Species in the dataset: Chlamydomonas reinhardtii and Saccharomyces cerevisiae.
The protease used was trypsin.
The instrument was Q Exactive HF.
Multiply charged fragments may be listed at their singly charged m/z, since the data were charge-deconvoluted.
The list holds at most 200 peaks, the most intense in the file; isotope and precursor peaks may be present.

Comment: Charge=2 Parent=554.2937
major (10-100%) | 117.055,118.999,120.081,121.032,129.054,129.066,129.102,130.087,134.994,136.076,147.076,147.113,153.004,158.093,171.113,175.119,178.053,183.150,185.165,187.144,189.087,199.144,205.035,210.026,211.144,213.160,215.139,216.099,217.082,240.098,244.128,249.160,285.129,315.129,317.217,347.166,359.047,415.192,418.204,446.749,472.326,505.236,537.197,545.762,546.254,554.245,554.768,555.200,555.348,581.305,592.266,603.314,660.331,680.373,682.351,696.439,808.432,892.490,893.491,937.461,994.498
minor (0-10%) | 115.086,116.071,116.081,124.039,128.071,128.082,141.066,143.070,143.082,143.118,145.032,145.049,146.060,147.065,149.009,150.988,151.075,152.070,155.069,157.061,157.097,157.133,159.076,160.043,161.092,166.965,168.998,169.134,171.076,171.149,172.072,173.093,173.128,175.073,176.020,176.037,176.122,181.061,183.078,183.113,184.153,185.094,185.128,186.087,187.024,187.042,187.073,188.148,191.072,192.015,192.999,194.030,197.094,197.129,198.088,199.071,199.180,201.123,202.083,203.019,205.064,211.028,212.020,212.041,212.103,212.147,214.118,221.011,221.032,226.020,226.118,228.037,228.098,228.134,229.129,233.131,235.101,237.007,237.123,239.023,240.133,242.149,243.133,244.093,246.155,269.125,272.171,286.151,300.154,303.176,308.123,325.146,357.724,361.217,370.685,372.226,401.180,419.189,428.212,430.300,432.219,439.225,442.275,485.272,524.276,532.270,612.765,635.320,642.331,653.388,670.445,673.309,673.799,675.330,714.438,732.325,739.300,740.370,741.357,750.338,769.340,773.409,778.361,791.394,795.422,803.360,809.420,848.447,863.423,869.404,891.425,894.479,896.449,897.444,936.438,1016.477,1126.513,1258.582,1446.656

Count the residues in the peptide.
Residue count: 10.

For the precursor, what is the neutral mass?
Neutral mass = 2 × (m/z − 1.00728) = 1106.573 Da.

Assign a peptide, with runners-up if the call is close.
- LGEQVGYSVR	confident, 99%

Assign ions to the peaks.
136.076 = imm Y, 143.118 = a2+, 158.093 = y1-NH3+, 171.113 = b2+, 175.119 = y1+, 176.122 = y1+ 13C, 300.154 = b3+, 361.217 = y3+, 428.212 = b4+, 581.305 = y5+, 680.373 = y6+, 808.432 = y7+, 994.498 = y9+

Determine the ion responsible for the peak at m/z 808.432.
mz=808.432; ion=y7+; description=the last 7 residues (QVGYSVR), charge 1+